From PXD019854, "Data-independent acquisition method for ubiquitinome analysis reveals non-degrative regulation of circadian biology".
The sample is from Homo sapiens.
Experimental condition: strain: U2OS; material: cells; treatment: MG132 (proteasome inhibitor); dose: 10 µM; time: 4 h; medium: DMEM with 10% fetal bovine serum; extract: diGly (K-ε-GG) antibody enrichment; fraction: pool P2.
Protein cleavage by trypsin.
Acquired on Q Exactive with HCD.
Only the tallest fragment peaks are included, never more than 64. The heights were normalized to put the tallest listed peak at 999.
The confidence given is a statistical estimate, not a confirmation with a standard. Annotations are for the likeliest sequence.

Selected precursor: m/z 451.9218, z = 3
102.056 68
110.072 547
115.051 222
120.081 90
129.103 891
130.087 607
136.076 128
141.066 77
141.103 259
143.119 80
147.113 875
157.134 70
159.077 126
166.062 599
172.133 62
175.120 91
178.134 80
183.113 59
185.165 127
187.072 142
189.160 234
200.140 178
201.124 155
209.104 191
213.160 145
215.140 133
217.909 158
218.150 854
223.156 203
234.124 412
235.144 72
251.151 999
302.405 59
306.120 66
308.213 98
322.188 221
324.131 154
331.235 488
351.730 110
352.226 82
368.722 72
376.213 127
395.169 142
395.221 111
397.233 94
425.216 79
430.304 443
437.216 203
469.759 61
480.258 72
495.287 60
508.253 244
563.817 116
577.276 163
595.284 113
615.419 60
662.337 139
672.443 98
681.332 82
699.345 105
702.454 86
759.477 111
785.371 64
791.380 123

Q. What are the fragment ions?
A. 110.072 imm H | 129.103 y1-H2O | 130.087 y1-NH3 | 141.066 internal-AS-H2O | 147.113 y1 | 159.077 internal-AS | 185.165 internal-VL-CO | 187.072 internal-AD | 200.140 y2-H2O | 201.124 y2-NH3 | 209.104 internal-HA | 213.160 internal-VL | 218.150 y2 | 223.156 a2 | 251.151 b2 | 322.188 b3 | 324.131 internal-HAD | 331.235 y3 | 395.169 internal-HADA | 430.304 y4 | 437.216 b4 | 480.258 a5 | 508.253 b5 | 577.276 b6-H2O | 595.284 b6 | 672.443 y5 | 759.477 y6

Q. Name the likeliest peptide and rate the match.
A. IHADASSK(gg)VLAK
Probability: 99%

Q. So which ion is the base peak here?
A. Ion b2 is the peak at m/z 251.151: the first 2 residues (IH), charge 1+.

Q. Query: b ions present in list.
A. b2, b3, b4, b5 and b6.

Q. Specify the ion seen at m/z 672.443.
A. The signal at m/z 672.443 corresponds to y5, namely the last 5 residues (KVLAK), charge 1+.

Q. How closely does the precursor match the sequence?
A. Calculated m/z 451.9210 implies an error of +1.7 ppm.